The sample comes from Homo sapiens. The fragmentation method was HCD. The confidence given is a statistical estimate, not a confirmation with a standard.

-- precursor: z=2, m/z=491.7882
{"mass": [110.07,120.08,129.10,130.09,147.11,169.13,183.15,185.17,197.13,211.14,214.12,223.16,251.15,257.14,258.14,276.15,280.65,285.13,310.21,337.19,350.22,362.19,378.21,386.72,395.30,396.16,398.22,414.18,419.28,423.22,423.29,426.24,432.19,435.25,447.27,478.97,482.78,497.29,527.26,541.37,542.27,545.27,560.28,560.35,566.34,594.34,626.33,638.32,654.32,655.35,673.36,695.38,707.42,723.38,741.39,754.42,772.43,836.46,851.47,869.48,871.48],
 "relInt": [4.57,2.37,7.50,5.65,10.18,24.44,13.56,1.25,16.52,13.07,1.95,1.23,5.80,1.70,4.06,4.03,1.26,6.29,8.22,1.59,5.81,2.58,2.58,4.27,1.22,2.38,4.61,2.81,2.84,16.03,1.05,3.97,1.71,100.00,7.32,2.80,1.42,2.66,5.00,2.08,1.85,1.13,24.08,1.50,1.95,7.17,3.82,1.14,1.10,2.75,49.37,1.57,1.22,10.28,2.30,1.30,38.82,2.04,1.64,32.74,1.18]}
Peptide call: LPVLHFEK, probability 0.99
Monoisotopic mass: 981.5648 Da; Backbone bonds with an ion: 7 of 7; Measured neutral mass: 981.562 Da
Peak assignments:
imm(H)	110.07
imm(F)	120.08
y1-H2O	129.10
y1-NH3	130.09
y1	147.11
PV-CO internal	169.13
a2	183.15
PV internal	197.13
b2	211.14
LH-CO internal	223.16
LH internal	251.15
HF-CO internal	257.14
y2-H2O	258.14
y2	276.15
y4^2+	280.65
HF internal	285.13
b3	310.21
y5^2+	337.19
VLH internal	350.22
y6^2+	386.72
HFE-H2O internal	396.16
LHF internal	398.22
HFE internal	414.18
y3	423.22
y7-H2O^2+	426.24
y7^2+	435.25
PVLH internal	447.27
parent-H2O^2+	482.78
VLHF internal	497.29
LHFE internal	527.26
y4-H2O	542.27
y4	560.28
b5	560.35
PVLHF internal	594.34
y5-H2O	655.35
y5	673.36
b6	707.42
PVLHFE internal	723.38
y6-H2O	754.42
y6	772.43
b7	836.46
y7-H2O	851.47
y7	869.48